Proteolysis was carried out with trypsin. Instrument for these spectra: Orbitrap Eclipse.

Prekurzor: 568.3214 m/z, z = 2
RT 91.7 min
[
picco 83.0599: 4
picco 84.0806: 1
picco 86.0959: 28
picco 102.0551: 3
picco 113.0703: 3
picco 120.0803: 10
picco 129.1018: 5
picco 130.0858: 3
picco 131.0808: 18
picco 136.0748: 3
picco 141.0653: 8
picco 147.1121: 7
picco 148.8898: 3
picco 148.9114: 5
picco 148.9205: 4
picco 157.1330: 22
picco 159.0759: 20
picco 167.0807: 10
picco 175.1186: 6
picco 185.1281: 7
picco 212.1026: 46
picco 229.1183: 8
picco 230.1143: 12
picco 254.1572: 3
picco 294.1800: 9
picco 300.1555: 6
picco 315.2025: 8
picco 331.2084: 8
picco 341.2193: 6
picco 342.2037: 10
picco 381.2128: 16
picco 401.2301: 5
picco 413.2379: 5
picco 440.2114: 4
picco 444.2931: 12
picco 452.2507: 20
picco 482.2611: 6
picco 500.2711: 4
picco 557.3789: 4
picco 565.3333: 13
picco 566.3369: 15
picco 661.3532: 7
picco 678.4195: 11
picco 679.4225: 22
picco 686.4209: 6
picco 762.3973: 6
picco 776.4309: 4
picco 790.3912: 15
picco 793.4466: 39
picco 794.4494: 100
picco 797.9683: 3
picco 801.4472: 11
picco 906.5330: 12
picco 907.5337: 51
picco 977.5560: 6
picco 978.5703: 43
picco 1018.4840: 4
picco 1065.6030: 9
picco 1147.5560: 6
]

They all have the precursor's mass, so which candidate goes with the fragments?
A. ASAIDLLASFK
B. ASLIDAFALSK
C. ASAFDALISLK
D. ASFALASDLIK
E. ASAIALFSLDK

Candidate A, ASAIDLLASFK. Matches among the b and y ions: 11 for A, 5 for B, 5 for C, 3 for D and 6 for E.

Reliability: 99%
Explained peaks: immonium K-NH3 = 84.0806 | immonium L/I = 86.0959 | immonium F = 120.0803 | y1-H2O = 129.1018 | y1-NH3 = 130.0858 | a2 = 131.0808 | b2-H2O = 141.0653 | y1 = 147.1121 | b2 = 159.0759 | b3-H2O = 212.1026 | b3 = 230.1143 | y2 = 294.1800 | int AID = 300.1555 | int IDL = 342.2037 | y3 = 381.2128 | int AIDL = 413.2379 | b5-H2O = 440.2114 | y4 = 452.2507 | y5 = 565.3333 | y6 = 678.4195 | y7-NH3 = 776.4309 | y7 = 793.4466 | y8 = 906.5330 | y9 = 977.5560